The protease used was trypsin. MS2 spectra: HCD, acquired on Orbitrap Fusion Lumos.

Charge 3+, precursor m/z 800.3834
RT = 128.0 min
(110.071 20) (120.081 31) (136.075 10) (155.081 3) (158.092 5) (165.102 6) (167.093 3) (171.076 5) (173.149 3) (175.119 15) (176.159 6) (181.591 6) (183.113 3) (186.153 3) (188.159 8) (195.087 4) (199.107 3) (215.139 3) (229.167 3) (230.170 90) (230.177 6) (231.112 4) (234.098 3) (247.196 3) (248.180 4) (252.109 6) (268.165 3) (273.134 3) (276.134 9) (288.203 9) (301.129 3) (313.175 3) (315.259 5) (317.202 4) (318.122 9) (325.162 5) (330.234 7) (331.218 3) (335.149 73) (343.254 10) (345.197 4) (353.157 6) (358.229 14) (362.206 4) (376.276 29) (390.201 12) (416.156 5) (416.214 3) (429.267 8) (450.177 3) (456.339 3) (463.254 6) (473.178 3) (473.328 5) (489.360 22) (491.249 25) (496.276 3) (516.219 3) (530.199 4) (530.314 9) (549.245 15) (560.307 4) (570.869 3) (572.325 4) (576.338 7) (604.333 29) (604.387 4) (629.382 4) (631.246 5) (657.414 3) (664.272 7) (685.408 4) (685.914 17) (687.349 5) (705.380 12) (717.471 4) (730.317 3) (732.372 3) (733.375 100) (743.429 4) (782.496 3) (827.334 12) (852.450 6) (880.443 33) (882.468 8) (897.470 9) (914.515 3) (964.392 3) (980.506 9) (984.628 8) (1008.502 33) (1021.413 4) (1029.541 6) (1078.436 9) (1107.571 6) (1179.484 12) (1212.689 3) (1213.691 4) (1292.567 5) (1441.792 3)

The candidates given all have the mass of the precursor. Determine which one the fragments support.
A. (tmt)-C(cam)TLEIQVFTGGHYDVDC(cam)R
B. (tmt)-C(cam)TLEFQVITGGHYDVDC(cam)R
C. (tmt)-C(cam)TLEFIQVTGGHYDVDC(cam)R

Choose B, (tmt)-C(cam)TLEFQVITGGHYDVDC(cam)R. Match counts for b and y ions: 14 for A, 18 for B and 15 for C.

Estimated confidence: 0.99
Peaks accounted for: 110.071: immonium H, 120.081: immonium F, 136.075: immonium Y, 158.092: y_1-NH3, 167.093: int(GH-CO), 175.119: y_1, 195.087: int(GH), 215.139: int(TL), 230.170: cleaved tag, 252.109: int(GGH), 273.134: int(HY-CO), 276.134: int(FQ), 301.129: int(HY), 318.122: y_2-NH3, 335.149: y_2, 353.157: int(TGGH), 362.206: a_1, 390.201: b_1, 416.156: int(HYD), 450.177: y_3, 463.254: a_2, 473.178: int(GHYD), 491.249: b_2, 549.245: y_4, 576.338: a_3, 604.333: b_3, 664.272: y_5, 705.380: a_4, 733.375: b_4, 827.334: y_6, 852.450: a_5, 880.443: b_5, 964.392: y_7, 980.506: a_6, 1008.502: b_6, 1021.413: y_8, 1078.436: y_9, 1107.571: b_7, 1179.484: y_10, 1292.567: y_11